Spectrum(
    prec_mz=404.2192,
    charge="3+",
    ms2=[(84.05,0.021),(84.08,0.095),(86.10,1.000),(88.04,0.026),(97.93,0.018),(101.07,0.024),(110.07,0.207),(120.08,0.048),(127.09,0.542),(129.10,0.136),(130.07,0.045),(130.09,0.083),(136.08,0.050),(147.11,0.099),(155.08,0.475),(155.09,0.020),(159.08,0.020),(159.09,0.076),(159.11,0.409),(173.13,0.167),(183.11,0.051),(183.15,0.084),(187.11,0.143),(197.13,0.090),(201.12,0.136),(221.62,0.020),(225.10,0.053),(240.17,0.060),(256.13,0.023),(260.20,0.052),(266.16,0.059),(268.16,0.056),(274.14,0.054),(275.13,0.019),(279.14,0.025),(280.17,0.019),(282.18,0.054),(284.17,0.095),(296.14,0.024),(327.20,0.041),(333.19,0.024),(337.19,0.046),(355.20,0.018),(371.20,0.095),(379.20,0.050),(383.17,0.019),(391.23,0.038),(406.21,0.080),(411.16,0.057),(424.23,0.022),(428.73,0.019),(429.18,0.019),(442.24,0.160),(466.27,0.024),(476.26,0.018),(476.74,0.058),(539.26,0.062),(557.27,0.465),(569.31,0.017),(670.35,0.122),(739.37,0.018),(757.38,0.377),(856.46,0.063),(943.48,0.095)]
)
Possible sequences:
#1 GPISVSIDASHK: 99%
Formula: C52H87N15O18
Calculated monoisotopic mass: 1209.6354 Da
Precursor error: +0.3 ppm
Cleavages seen: 10 of 11
Taxon: Nematostella vectensis
Neutral mass: 1209.636 Da
Order not shown by the fragments: G1-P2
Matched peaks: 86.10 L/I immonium, 127.09 a2, 155.08 b2, 557.27 y5, 159.11 int SV-CO, 757.38 y7, 110.07 H immonium, 173.13 int IS-CO, 442.24 y4, 187.11 int SV, 129.10 y1-H2O, 201.12 int IS, 670.35 y6, 147.11 y1, 284.17 y2, 84.08 K-NH3 immonium, 371.20 y3, 943.48 y9, 130.09 y1-NH3, 856.46 y8, 539.26 y5-H2O, 240.17 a3, 266.16 y2-H2O, 411.16 int DASH, 268.16 b3, 274.14 int SVS, 225.10 int SH, 183.11 int IS-H2O, 379.20 y7++, 337.19 b4-H2O, 327.20 a4, 88.04 D immonium, 279.14 y5++, 296.14 int ASH, 256.13 int SVS-H2O, 424.23 y4-H2O, 221.62 y4++, 159.08 int AS, 428.73 y8++, 739.37 y7-H2O, 355.20 b4

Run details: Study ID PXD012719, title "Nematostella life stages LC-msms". Taxonomy: Nematostella vectensis. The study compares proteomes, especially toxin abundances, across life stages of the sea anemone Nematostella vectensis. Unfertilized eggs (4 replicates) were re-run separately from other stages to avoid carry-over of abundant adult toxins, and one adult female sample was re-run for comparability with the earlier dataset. Digestion enzyme: trypsin. Spectra were acquired on Q Exactive. The software merged each recognised isotope cluster into one peak at charge 1.